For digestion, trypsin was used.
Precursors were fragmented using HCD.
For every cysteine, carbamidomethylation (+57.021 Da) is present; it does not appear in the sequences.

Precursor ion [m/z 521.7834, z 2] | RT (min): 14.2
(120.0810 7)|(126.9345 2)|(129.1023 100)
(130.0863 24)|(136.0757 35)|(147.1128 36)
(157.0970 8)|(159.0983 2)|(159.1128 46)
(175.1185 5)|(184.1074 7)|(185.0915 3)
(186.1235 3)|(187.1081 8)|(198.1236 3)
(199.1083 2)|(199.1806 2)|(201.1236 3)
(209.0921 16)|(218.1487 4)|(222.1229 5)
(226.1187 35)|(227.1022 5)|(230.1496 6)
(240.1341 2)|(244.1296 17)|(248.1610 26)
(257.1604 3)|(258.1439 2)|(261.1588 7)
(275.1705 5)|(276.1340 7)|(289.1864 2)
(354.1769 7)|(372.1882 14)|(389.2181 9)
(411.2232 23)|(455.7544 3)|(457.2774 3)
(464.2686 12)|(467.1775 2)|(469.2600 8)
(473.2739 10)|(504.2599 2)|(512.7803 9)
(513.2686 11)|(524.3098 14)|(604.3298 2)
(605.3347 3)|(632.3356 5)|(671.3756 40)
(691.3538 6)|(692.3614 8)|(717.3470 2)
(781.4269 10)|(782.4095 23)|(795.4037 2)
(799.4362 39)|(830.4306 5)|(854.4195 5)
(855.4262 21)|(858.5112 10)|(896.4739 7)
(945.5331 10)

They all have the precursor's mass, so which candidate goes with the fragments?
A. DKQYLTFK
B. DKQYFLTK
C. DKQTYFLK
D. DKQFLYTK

The answer is D. The b and y ion matches total 6 for A, 8 for B, 6 for C and 11 for D.

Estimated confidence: very high
Assignments: 129.1023 y1-18 | 671.3756 y5 | 799.4362 y6 | 147.1128 y1 | 226.1187 b2-18 | 136.0757 imm. Y | 248.1610 y2 | 130.0863 y1-17 | 782.4095 y6-17 | 411.2232 y3 | 244.1296 b2 | 372.1882 b3 | 524.3098 y4 | 464.2686 y7^2 | 513.2686 prec-17^2 | 781.4269 y6-18 | 389.2181 internal-QFL | 512.7803 prec-18^2 | 354.1769 b3-18 | 120.0810 imm. F | 276.1340 internal-QF | 261.1588 internal-FL | 230.1496 y2-18 | 632.3356 b5 | 227.1022 b2-17 | 257.1604 internal-KQ | 455.7544 y7-17^2 | 795.4037 b6